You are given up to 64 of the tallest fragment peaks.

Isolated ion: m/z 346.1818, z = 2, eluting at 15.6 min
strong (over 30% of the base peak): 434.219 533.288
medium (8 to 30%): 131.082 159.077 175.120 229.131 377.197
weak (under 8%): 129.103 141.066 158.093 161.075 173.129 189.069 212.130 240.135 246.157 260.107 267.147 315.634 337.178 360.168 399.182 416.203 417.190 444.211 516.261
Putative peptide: GTVGMAR
Posterior probability: 0.99
Bond coverage: 5 of 6; Species: Brucella abortus; Neutral mass: 690.349 Da; Residues whose order the peaks leave open: G1-T2
Fragment annotation:
- 131.082: a2
- 141.066: b2-H2O
- 158.093: y1-NH3
- 159.077: b2
- 161.075: internal GM-CO
- 175.120: y1
- 189.069: internal GM
- 229.131: y2-NH3
- 240.135: b3-H2O
- 246.157: y2
- 260.107: internal GMA
- 267.147: y5(2+)
- 337.178: prec-H2O(2+)
- 360.168: y3-NH3
- 377.197: y3
- 417.190: y4-NH3
- 434.219: y4
- 516.261: y5-NH3
- 533.288: y5

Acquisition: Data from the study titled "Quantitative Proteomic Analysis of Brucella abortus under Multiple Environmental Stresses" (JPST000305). The sample was prepared from Brucella abortus. Sample conditions: strain: 104-M; material: cells. The protease here was trypsin. The spectra were recorded on Q Exactive.